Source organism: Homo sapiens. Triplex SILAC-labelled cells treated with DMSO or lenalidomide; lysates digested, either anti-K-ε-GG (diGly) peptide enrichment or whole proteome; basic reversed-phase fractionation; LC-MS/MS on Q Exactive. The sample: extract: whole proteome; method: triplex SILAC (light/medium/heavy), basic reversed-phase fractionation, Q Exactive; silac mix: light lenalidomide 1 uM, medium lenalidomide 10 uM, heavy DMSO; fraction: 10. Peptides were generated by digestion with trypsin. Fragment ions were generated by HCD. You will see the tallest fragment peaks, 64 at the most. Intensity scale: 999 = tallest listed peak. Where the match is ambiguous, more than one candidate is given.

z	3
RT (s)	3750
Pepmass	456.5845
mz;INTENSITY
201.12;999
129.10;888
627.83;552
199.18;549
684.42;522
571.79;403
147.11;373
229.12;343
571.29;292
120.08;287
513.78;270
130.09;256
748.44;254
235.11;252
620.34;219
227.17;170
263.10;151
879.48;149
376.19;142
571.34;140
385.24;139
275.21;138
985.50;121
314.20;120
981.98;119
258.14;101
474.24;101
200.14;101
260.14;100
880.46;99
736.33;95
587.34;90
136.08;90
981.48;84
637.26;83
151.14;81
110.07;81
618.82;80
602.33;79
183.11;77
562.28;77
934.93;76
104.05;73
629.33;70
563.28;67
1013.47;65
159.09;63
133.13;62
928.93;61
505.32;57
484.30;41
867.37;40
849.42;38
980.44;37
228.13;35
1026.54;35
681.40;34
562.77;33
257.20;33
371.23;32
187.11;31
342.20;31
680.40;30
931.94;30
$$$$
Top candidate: ILDFMKDVMKK
Match confidence: confident
Runners-up: n/a
Elemental formula: C62H106N14O16S2
Mass error: -2.6 ppm
Intensity explained: 54%
Cleavages seen: 9 of 10
Protein match: Integrin alpha-L (ITGAL, P20701)
Protein positions: 175-185
Measured neutral mass: 1366.732 Da
Order not fixed by the main ion series: V8-M9
Peak identities: {"104.05": "Imm-M", "120.08": "Imm-F", "129.10": "y1-H2O", "130.09": "y1-NH3", "147.11": "y1", "199.18": "a2", "227.17": "b2", "257.20": "y2-H2O", "275.21": "y2", "342.20": "b3", "376.19": "int LDF", "474.24": "int MKDV", "505.32": "y4", "513.78": "y8^2", "562.28": "y9-H2O^2", "562.77": "y9-NH3^2", "571.29": "y9^2", "571.79": "y9^2 13C", "602.33": "y5-H2O", "618.82": "y10-H2O^2", "620.34": "y5", "627.83": "y10^2", "748.44": "y6", "879.48": "y7", "1026.54": "y8"}